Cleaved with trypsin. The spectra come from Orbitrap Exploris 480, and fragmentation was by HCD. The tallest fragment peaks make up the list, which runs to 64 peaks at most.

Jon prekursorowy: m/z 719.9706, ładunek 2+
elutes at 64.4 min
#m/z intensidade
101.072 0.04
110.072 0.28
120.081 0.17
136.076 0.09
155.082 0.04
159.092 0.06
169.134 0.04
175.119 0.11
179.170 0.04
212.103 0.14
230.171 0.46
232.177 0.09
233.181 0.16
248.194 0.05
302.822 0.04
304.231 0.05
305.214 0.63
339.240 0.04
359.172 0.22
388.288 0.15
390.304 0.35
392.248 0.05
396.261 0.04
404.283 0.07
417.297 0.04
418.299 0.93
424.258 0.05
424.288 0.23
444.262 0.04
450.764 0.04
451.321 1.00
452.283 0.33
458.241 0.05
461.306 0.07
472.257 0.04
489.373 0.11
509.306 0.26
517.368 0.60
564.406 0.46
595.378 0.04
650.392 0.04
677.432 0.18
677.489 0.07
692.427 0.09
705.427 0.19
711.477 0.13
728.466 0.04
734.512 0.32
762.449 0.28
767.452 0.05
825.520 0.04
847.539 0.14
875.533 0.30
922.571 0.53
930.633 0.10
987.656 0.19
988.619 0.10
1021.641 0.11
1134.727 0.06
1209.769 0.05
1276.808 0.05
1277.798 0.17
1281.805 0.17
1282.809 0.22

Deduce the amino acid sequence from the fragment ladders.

Neutral mass 1437.927 Da (precursor m/z 719.9706, 2+).

y series | from C-terminus | start H2O + H+ (19.018):
y1 451.321: +432.303 = K(+304.21)
y2 564.406: +113.085 = L/I
y3 677.489: +113.083 = L/I
y4 734.512: +57.023 = G
y6 930.633: +196.121 = a gap (could be P + V, in either order)
y7 987.656: +57.023 = G
MH+ minus the last y ion: 451.28 = F with the terminal +304.21

We read the b series from the N-terminus, starting from a proton (1.007):
b1 452.283: +451.276 = F with the terminal +304.21
b2 509.306: +57.023 = G
b4 705.427: +196.121 = a gap (could be P + V, in either order)
b5 762.449: +57.022 = G
b6 875.533: +113.084 = L/I
b7 988.619: +113.086 = L/I
Last b -> MH+ - H2O (whole peptide): 432.30 = K(+304.21)

The steps fix (+304.21)-FG[gap 196.121]GLLK(+304.21), where a mass stands for residues that they leave open. Each L may be isoleucine.

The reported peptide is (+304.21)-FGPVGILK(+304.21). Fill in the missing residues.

196.121 Da is PV, whose residues add up to 196.121.
Whole peptide: calculated 1437.920 Da, measured 1437.927.

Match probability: 0.99
Peak identities: 451.32 [y1], 564.41 [y2], 677.49 [y3], 734.51 [y4], 417.30 [y5^2+], 930.63 [y6], 987.66 [y7], 452.28 [b1], 509.31 [b2], 705.43 [b4], 762.45 [b5], 875.53 [b6], 988.62 [b7], 424.29 [a1], 677.43 [a4], 847.54 [a6], 120.08 [imm(F)], 305.21 [whole tag]
Likely also present: (+304.21)-IVPNFIK(+304.21)/2 at m/z 719.97, with 517.37 [b2], 711.48 [y3], 728.47 [b4], 825.52 [y4], 922.57 [y5], 1021.64 [y6]